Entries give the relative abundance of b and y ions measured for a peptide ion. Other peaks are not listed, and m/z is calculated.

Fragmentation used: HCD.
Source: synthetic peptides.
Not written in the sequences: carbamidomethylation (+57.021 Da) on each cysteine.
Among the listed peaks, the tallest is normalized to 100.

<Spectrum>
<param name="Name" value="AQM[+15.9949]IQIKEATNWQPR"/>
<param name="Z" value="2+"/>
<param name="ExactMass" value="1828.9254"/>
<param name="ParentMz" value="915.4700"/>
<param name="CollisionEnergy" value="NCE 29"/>
<mz_values>175.119 200.103 272.172 347.138 400.230 460.222 588.281 685.862 700.353 701.365 742.404 801.400 815.922 872.437 1001.480 1129.575 1130.587 1242.659 1370.718 1483.802</mz_values>
<intensity_values>22.2 27.8 38.9 50.0 16.7 22.2 22.2 5.6 16.7 16.7 11.1 22.2 22.2 44.4 66.7 100.0 44.4 55.6 44.4 11.1</intensity_values>
<label>"y(1)" "b(2)" "y(2)" "b(3)" "y(3)" "b(4)" "b(5)" "y(11) 2+" "y(5)" "b(6)" "y(12) 2+" "y(6)" "y(13) 2+" "y(7)" "y(8)" "y(9)" "b(10)" "y(10)" "y(11)" "y(12)"</label>
</Spectrum>

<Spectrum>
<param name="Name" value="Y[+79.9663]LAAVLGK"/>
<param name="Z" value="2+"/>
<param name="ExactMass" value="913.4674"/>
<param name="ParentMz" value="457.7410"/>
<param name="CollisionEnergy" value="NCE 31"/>
<mz_values>147.113 204.134 317.218 357.121 416.287 428.158 487.324 499.195 558.361 598.264 671.445</mz_values>
<intensity_values>9.0 51.0 62.0 38.0 26.0 26.0 36.0 6.0 100.0 2.0 14.0</intensity_values>
<label>"y(1)" "y(2)" "y(3)" "b(2)" "y(4)" "b(3)" "y(5)" "b(4)" "y(6)" "b(5)" "y(7)"</label>
</Spectrum>

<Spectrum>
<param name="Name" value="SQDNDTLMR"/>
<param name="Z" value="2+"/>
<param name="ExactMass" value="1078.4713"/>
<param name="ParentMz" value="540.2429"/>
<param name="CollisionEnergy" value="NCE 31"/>
<mz_values>175.119 216.098 306.159 331.125 419.243 520.291 635.318 749.361 864.388</mz_values>
<intensity_values>15.0 28.0 12.0 5.0 8.0 21.0 13.0 24.0 100.0</intensity_values>
<label>"y(1)" "b(2)" "y(2)" "b(3)" "y(3)" "y(4)" "y(5)" "y(6)" "y(7)"</label>
</Spectrum>

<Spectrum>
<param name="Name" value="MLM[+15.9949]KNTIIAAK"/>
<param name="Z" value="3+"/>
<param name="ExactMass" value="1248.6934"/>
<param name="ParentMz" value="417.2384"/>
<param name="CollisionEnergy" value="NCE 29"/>
<mz_values>147.113 201.639 218.150 245.132 289.187 368.180 392.167 402.271 424.722 429.774 503.292 515.355 520.262 559.834 616.403 634.305 730.446 735.353 848.437 858.541</mz_values>
<intensity_values>46.0 4.0 52.0 12.0 55.0 8.0 6.0 100.0 1.0 9.0 33.0 18.0 4.0 23.0 14.0 6.0 20.0 25.0 5.0 14.0</intensity_values>
<label>"y(1)" "y(4) 2+" "y(2)" "b(2)" "y(3)" "b(6) 2+" "b(3)" "y(4)" "b(7) 2+" "y(8) 2+" "y(9) 2+" "y(5)" "b(4)" "y(10) 2+" "y(6)" "b(5)" "y(7)" "b(6)" "b(7)" "y(8)"</label>
</Spectrum>

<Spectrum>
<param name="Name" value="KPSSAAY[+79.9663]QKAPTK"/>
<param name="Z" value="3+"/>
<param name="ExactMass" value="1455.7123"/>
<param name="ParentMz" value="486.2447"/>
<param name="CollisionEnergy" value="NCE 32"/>
<mz_values>147.113 157.097 226.155 248.160 272.676 313.187 345.213 393.165 400.219 416.250 457.194 458.220 471.256 493.739 521.242 529.258 542.293 544.345 556.760 572.774 605.287 616.290 655.811 664.816 672.404 785.323 913.382 915.434 986.471 1041.476 1057.508 1112.514 1144.540 1231.572</mz_values>
<intensity_values>29.0 6.0 18.0 14.0 3.0 2.0 57.0 2.0 3.0 40.0 1.0 7.0 8.0 10.0 9.0 11.0 24.0 23.0 19.0 16.0 5.0 28.0 22.0 100.0 13.0 18.0 21.0 13.0 16.0 4.0 8.0 3.0 6.0 5.0</intensity_values>
<label>"y(1)" "b(3) 2+" "b(2)" "y(2)" "y(5) 2+" "b(3)" "y(3)" "b(7) 2+" "b(4)" "y(4)" "b(8) 2+" "y(7) 2+" "b(5)" "y(8) 2+" "b(9) 2+" "y(9) 2+" "b(6)" "y(5)" "b(10) 2+" "y(10) 2+" "b(11) 2+" "y(11) 2+" "b(12) 2+" "y(12) 2+" "y(6)" "b(7)" "b(8)" "y(7)" "y(8)" "b(9)" "y(9)" "b(10)" "y(10)" "y(11)"</label>
</Spectrum>

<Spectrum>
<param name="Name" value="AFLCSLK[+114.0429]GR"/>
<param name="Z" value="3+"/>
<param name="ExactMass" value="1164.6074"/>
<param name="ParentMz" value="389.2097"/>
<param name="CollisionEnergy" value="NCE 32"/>
<mz_values>175.119 219.113 232.140 294.185 332.197 337.701 417.716 474.278 492.228 587.362 674.394 834.425 947.509</mz_values>
<intensity_values>11.0 23.0 33.0 3.0 4.0 1.0 10.0 48.0 1.0 26.0 100.0 59.0 2.0</intensity_values>
<label>"y(1)" "b(2)" "y(2)" "y(4) 2+" "b(3)" "y(5) 2+" "y(6) 2+" "y(3)" "b(4)" "y(4)" "y(5)" "y(6)" "y(7)"</label>
</Spectrum>

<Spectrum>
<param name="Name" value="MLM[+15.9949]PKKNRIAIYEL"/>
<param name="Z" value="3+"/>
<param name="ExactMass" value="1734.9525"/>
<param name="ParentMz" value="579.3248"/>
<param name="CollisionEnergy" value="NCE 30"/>
<mz_values>132.102 245.132 261.145 392.167 424.208 508.281 564.823 600.341 656.883 672.904 721.413 738.415 745.410 746.421 802.936</mz_values>
<intensity_values>86.0 19.0 5.0 18.0 3.0 3.0 2.0 25.0 73.0 12.0 3.0 85.0 1.0 12.0 100.0</intensity_values>
<label>"y(1)" "b(2)" "y(2)" "b(3)" "y(3)" "b(8) 2+" "b(9) 2+" "b(10) 2+" "b(11) 2+" "y(11) 2+" "y(6)" "b(12) 2+" "b(6)" "y(12) 2+" "b(13) 2+"</label>
</Spectrum>

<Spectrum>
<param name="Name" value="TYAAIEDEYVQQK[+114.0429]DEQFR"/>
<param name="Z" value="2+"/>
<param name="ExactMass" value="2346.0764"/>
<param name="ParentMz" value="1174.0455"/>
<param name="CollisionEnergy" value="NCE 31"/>
<mz_values>175.119 265.118 322.187 336.155 407.193 450.246 520.277 579.289 649.319 694.315 727.855 764.346 849.890 893.389 914.411 936.453 970.953 1006.471 1041.990 1056.452 1064.512 1155.520 1192.571 1291.639 1454.702 1583.745 1698.772 1827.814 1940.898</mz_values>
<intensity_values>14.0 48.0 17.0 100.0 95.0 25.0 18.0 42.0 6.0 39.0 3.0 13.0 3.0 15.0 7.0 49.0 8.0 8.0 9.0 9.0 55.0 3.0 96.0 59.0 37.0 19.0 25.0 27.0 6.0</intensity_values>
<label>"y(1)" "b(2)" "y(2)" "b(3)" "b(4)" "y(3)" "b(5)" "y(4)" "b(6)" "y(5)" "y(10) 2+" "b(7)" "y(12) 2+" "b(8)" "y(13) 2+" "y(6)" "y(14) 2+" "y(15) 2+" "y(16) 2+" "b(9)" "y(7)" "b(10)" "y(8)" "y(9)" "y(10)" "y(11)" "y(12)" "y(13)" "y(14)"</label>
</Spectrum>

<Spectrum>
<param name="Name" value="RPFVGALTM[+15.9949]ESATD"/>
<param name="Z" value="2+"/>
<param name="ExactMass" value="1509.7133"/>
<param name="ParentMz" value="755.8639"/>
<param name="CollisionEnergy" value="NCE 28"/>
<mz_values>134.045 235.092 254.161 306.130 393.162 401.230 421.748 495.266 500.298 522.204 557.319 559.787 603.303 628.357 638.821 669.240 689.345 741.441 770.287 842.488 883.371 989.524 1011.430 1118.566 1205.598 1276.635</mz_values>
<intensity_values>5.1 100.0 12.1 12.1 6.1 7.1 4.0 13.1 19.2 6.1 6.1 44.4 48.5 22.2 23.2 5.1 47.5 52.5 7.1 32.3 2.0 25.2 2.0 32.3 30.3 52.5</intensity_values>
<label>"y(1)" "y(2)" "b(2)" "y(3)" "y(4)" "b(3)" "b(8) 2+" "b(9) 2+" "b(4)" "y(5)" "b(5)" "b(10) 2+" "b(11) 2+" "b(6)" "b(12) 2+" "y(6)" "b(13) 2+" "b(7)" "y(7)" "b(8)" "y(8)" "b(9)" "y(10)" "b(10)" "b(11)" "b(12)"</label>
</Spectrum>

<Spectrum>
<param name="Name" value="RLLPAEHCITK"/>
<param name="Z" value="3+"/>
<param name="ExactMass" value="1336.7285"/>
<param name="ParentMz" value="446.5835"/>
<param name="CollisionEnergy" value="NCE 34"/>
<mz_values>147.113 240.668 248.160 270.192 329.671 361.245 383.277 394.192 409.238 478.237 480.329 489.253 521.275 545.795 551.366 596.319 658.334 680.409 787.377 817.468 858.414 955.467 977.499</mz_values>
<intensity_values>27.0 3.0 20.0 21.0 18.0 5.0 100.0 1.0 38.0 7.0 2.0 48.0 26.0 6.0 37.0 2.0 19.0 68.0 8.0 16.0 7.0 4.0 2.0</intensity_values>
<label>"y(1)" "b(4) 2+" "y(2)" "b(2)" "y(5) 2+" "y(3)" "b(3)" "y(6) 2+" "b(7) 2+" "y(8) 2+" "b(4)" "b(8) 2+" "y(4)" "b(9) 2+" "b(5)" "b(10) 2+" "y(5)" "b(6)" "y(6)" "b(7)" "y(7)" "y(8)" "b(8)"</label>
</Spectrum>

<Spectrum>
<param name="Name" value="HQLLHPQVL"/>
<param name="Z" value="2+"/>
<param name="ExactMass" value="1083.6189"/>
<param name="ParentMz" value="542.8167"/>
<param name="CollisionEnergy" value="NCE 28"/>
<mz_values>132.102 231.170 266.125 315.180 359.229 363.706 379.209 427.735 456.282 474.287 477.269 492.293 593.341 629.352 706.425 726.405 819.509 854.463 947.567</mz_values>
<intensity_values>2.0 3.0 20.0 6.0 2.0 3.0 8.0 100.0 49.0 2.0 57.0 22.0 6.0 60.0 3.0 2.0 16.0 4.0 14.0</intensity_values>
<label>"y(1)" "y(2)" "b(2)" "b(5) 2+" "y(3)" "b(6) 2+" "b(3)" "b(7) 2+" "y(4)" "y(8) 2+" "b(8) 2+" "b(4)" "y(5)" "b(5)" "y(6)" "b(6)" "y(7)" "b(7)" "y(8)"</label>
</Spectrum>

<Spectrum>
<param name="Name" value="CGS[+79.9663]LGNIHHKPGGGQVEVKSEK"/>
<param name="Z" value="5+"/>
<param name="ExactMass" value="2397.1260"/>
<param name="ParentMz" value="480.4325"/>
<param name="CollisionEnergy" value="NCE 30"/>
<mz_values>147.113 218.059 246.145 276.155 295.679 360.200 363.187 385.058 405.551 409.735 448.249 491.282 493.935 527.564 530.785 539.622 559.296 560.587 577.316 590.351 607.822 615.331 634.338 669.206 671.870 719.393 740.399 790.843 818.462 1117.585 1214.638</mz_values>
<intensity_values>39.0 20.0 7.0 10.0 63.0 5.0 79.0 14.0 61.0 10.0 6.0 66.0 44.0 29.0 10.0 64.0 36.0 6.0 9.0 61.0 100.0 9.0 63.0 6.0 15.0 46.0 10.0 7.0 16.0 4.0 7.0</intensity_values>
<label>"y(1)" "b(2)" "y(4) 2+" "y(2)" "y(5) 2+" "y(6) 2+" "y(3)" "b(3)" "y(12) 3+" "y(7) 2+" "y(13) 3+" "y(4)" "y(14) 3+" "b(15) 3+" "y(10) 2+" "y(15) 3+" "y(11) 2+" "b(16) 3+" "y(16) 3+" "y(5)" "y(12) 2+" "y(17) 3+" "y(18) 3+" "b(6)" "y(13) 2+" "y(6)" "y(14) 2+" "b(15) 2+" "y(7)" "y(11)" "y(12)"</label>
</Spectrum>

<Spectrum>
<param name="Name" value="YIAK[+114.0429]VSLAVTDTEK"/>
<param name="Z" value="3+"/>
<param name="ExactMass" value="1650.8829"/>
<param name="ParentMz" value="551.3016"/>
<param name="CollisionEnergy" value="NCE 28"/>
<mz_values>147.113 277.155 346.677 377.203 480.779 492.230 590.330 593.278 652.856 688.375 688.875 689.398 692.346 763.383 776.430 876.467 889.514 960.551 963.499 1062.568</mz_values>
<intensity_values>9.0 16.0 4.0 6.0 5.0 10.0 6.0 43.0 5.0 25.0 21.0 13.0 47.0 54.0 100.0 11.0 7.0 7.0 22.0 16.0</intensity_values>
<label>"y(1)" "b(2)" "y(6) 2+" "y(3)" "b(8) 2+" "y(4)" "b(4)" "y(5)" "y(11) 2+" "y(12) 2+" "b(12) 2+" "b(5)" "y(6)" "y(7)" "b(6)" "y(8)" "b(7)" "b(8)" "y(9)" "y(10)"</label>
</Spectrum>